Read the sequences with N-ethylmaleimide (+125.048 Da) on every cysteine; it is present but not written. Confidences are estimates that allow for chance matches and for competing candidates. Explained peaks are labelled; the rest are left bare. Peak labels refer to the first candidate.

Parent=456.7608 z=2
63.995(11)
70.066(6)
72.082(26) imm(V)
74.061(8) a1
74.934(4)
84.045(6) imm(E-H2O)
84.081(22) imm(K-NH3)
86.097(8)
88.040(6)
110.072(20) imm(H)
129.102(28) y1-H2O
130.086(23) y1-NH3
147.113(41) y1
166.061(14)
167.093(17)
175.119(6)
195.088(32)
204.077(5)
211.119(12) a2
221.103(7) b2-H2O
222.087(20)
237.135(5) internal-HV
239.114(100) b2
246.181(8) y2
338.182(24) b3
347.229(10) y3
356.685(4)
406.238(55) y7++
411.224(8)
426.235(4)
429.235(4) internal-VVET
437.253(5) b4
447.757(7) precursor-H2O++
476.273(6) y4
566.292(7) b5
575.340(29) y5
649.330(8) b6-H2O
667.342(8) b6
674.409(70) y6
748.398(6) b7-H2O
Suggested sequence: THVVETVK (very strong)
Formula: C40H69N11O13; Calculated monoisotopic mass: 911.5076 Da; Matched intensity: 79%; Bond coverage: 7 of 7; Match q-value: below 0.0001; From protein: Intermembrane lipid transfer protein Vps13 (Vps13, A1Z713); Position in protein: 1090-1097; Protein's organism: Drosophila melanogaster; Precursor neutral mass: 911.507 Da

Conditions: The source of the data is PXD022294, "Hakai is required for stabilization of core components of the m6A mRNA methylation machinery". The sample material stems from Drosophila melanogaster. Digestion: trypsin. MS instrument: Q Exactive Plus | fragmentation: HCD.